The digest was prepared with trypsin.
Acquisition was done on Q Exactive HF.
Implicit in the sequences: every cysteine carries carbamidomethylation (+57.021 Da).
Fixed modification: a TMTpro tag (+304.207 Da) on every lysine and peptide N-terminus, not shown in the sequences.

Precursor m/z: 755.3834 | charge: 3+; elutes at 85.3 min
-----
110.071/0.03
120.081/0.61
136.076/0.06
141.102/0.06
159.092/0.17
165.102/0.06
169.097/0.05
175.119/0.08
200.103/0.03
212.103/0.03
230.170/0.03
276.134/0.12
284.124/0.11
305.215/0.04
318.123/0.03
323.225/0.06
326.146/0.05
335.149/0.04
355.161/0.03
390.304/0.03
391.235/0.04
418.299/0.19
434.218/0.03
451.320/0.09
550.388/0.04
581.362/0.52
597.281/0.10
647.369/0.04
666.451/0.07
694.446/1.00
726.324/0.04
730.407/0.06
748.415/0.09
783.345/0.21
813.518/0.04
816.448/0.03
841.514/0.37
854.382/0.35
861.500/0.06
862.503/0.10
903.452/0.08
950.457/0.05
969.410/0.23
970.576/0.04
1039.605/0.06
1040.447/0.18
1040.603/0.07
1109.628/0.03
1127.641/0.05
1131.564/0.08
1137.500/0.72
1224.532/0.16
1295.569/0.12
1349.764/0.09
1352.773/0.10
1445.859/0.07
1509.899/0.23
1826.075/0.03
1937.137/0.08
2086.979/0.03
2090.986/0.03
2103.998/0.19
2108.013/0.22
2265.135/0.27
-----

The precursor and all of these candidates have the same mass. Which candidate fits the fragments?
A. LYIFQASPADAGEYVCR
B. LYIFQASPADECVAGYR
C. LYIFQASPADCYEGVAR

Result: A, LYIFQASPADAGEYVCR. b and y ions that find a matching peak: 18 for A, 13 for B and 13 for C.

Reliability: almost certain, 99%
Peak assignments:
b3 694.446
y10 1137.500
immonium F 120.081
b2 581.362
b4 841.514
y7 854.382
y8 969.410
y6 783.345
b1 418.299
y9 1040.447
y11 1224.532
FQ internal 276.134
y12 1295.569
PAD internal 284.124
y4 597.281
y1 175.119
a3 666.451
b6 1040.603
PA-28 internal 141.102
immonium Y 136.076
b7 1127.641
PA internal 169.097
tag ion 305.215
a4 813.518
y5 726.324
y2 335.149
y2-17 318.123
b7-18 1109.628
a1 390.304
PADA internal 355.161
QA internal 200.103
y3 434.218